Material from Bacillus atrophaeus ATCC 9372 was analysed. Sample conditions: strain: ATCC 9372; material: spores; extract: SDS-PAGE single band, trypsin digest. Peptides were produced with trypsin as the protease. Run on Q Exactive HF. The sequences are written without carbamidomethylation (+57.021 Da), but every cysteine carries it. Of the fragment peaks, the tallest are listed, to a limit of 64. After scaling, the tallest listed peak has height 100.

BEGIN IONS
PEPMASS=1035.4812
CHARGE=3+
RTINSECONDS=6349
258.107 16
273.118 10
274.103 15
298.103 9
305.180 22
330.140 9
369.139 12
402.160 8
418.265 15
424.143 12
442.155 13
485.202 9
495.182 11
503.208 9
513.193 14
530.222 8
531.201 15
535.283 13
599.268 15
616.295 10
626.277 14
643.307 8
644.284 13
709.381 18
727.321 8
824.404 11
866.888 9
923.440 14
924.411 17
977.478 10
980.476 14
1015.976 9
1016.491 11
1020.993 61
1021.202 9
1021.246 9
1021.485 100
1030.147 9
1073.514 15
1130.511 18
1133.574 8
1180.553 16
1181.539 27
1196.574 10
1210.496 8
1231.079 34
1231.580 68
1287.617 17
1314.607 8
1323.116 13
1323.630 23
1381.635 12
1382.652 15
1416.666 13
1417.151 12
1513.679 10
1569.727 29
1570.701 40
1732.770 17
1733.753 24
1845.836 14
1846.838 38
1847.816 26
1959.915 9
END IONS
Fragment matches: y3 +TGK at 305.180 | y4 +L at 418.265 | y6 +YQ at 709.381 | y7 +D at 824.404 | y10 +EN[Deamidated]K at 1196.574 | y12 +AD at 1382.652 | y13 +M at 1513.679 | y14 +G at 1570.701 | y15 +Y at 1733.753 | y16 +L at 1846.838 | y17 +I at 1959.915 | y17^2 at 980.476 | y18^2 +A at 1015.976 | y20^2 +DN at 1130.511 | y22^2 +TT at 1231.580 | y24^2 +AL at 1323.630 | y26^2 +GE at 1416.666 | b3 +SGQ at 273.118 | b4 +G at 330.140 | b6 +EA at 530.222 | b7 +L at 643.307 | y24-18^2 at 1314.607 | b5-17 at 442.155 | b6-17 at 513.193 | b7-17 at 626.277 | b8-17 at 727.321 | internal GEA at 258.107 | internal TDNA at 402.160
Proposed sequence: SGQGEALTTDNAILYGMADEN[Deamidated]KDYQLTGK
P(correct): 80%
Other candidates: -